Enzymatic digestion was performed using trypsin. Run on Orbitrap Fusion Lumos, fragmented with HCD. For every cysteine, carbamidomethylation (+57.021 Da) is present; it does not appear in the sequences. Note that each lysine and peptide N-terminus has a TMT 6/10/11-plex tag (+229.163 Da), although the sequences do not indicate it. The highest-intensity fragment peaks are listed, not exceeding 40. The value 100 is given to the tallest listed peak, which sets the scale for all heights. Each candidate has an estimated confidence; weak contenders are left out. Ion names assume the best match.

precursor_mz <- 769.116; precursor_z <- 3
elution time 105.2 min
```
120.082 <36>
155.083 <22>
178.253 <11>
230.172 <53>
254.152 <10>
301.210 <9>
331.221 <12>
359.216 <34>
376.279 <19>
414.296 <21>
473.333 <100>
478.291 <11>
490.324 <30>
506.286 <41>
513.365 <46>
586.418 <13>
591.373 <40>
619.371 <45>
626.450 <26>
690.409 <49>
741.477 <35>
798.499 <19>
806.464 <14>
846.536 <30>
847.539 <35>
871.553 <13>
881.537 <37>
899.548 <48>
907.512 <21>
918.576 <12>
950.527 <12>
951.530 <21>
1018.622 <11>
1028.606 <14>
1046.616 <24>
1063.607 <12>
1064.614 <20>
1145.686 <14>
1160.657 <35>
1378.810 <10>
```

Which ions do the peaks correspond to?
- y1 +K, 376.279
- y3 +GG, 490.324
- y4 +T, 591.373
- y6 +NT, 806.464
- y7 +T, 907.512
- y9 +GV, 1063.607
- y10 +P, 1160.657
- b1 +A, 301.210
- b2 +L, 414.296
- b3 +V, 513.365
- b4 +I, 626.450
- b5 +D, 741.477
- b6 +G, 798.499
- b7 +T, 899.548
- b8 +F, 1046.616
- b9 +V, 1145.686
- b7-H2O, 881.537
- b8-H2O, 1028.606
- a7, 871.553
- a8, 1018.622
- int PG, 155.083
- int VPG, 254.152
- imm. F, 120.082
- whole tag, 230.172

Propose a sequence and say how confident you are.
ALVIDGTFVPGVTNTTGGK (0.99)

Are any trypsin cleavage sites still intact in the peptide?
None.

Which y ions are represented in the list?
y1, y3, y4, y6, y7, y9 and y10.

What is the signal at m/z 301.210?
That peak, m/z 301.210, is b1: the first residue (A), charge 1+.

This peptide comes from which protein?
Uroporphyrinogen decarboxylase (URO-D) domain-containing protein (Dhaf_1897, B8FQP8), residues 74 to 92.